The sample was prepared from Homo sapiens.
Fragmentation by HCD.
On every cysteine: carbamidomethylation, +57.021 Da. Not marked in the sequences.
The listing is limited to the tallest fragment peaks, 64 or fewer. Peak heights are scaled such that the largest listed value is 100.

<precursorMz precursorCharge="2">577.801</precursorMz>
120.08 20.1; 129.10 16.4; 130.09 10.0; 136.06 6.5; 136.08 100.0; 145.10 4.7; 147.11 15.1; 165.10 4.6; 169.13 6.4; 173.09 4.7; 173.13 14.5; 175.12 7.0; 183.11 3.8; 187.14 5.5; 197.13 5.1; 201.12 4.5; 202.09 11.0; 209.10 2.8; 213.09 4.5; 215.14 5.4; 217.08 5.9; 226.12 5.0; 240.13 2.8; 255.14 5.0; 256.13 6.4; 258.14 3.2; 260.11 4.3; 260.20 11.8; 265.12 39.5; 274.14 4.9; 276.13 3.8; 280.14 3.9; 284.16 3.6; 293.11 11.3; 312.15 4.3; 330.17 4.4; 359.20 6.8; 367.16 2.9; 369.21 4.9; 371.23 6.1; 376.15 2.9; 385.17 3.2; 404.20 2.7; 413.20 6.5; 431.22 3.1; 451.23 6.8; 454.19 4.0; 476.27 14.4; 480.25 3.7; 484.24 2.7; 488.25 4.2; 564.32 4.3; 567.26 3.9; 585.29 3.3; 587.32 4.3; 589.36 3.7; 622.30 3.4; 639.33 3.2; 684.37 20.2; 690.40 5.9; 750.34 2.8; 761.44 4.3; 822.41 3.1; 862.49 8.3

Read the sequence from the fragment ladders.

The neutral mass of the precursor (m/z 577.801, 2+) is 1153.587 Da.

y fragments, read from the C-terminus, starting with one water and one proton (19.018):
y1 147.11: +128.09 = K
y2 260.20: +113.09 = L/I
y4 476.27: +216.07 = maybe D + T, or E + S; order not shown
y5 589.36: +113.09 = L/I
y6 690.40: +101.04 = T
y7 761.44: +71.04 = A
y8 862.49: +101.05 = T
Spacing between the final y ion and MH+: 292.10 = maybe E + Y; order not shown

That gives [gap 292.10]TATL[gap 216.07]LK; these steps do not settle the rest. L = Leu or Ile.

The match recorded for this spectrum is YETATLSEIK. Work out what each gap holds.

YE accounts for the 292.10 gap (calc. 292.106).
SE accounts for the 216.07 gap (calc. 216.075).
Total: 1153.587 Da calculated, 1153.587 Da from the precursor.

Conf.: 0.99
Fragment ions: 136.08 [imm(Y)] | 265.12 [a2] | 129.10 [y1-H2O] | 147.11 [y1] | 173.13 [int(LS-CO)] | 476.27 [y4] | 260.20 [y2] | 293.11 [b2] | 130.09 [y1-NH3] | 862.49 [y8] | 256.13 [int(TAT-H2O)] | 371.23 [y3-H2O] | 690.40 [y6] | 217.08 [int(SE)] | 187.14 [int(TL-CO)] | 215.14 [int(TL)] | 197.13 [int(TL-H2O)] | 274.14 [int(TAT)] | 145.10 [int(TA-CO)] | 173.09 [int(TA)] | 201.12 [int(LS)] | 330.17 [int(LSE)] | 761.44 [y7] | 312.15 [int(LSE-H2O)] | 183.11 [int(LS-H2O)] | 589.36 [y5] | 431.22 [int(TLSE)] | 376.15 [b3-H2O]